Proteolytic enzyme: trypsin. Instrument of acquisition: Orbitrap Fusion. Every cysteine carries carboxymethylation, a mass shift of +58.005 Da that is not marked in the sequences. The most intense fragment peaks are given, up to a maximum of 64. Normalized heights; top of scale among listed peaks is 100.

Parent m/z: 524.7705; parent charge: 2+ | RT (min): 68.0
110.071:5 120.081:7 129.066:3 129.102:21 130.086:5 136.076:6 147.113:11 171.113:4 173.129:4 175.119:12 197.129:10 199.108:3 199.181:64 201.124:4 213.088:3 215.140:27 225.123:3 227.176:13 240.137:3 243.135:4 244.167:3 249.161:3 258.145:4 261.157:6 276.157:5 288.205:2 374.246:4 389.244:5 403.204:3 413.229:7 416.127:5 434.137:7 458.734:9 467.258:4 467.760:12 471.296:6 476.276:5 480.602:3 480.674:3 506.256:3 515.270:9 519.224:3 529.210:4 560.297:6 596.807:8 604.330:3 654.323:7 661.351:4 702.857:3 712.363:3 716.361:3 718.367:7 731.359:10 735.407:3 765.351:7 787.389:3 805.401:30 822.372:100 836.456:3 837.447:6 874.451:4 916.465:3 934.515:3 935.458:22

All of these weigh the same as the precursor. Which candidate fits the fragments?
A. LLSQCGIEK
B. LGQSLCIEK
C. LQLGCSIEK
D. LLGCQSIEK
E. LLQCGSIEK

D fits best.

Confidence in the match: secure
Explained peaks:
822.372: y7
199.181: a2
215.140: int. IE-CO
935.458: y8
129.102: y1-H2O
227.176: b2
147.113: y1
765.351: y6
434.137: int. GCQS
476.276: y4
130.086: y1-NH3
276.157: y2
389.244: y3
173.129: int. SI-CO
243.135: int. IE
201.124: int. SI
171.113: int. LG
258.145: y2-H2O
604.330: y5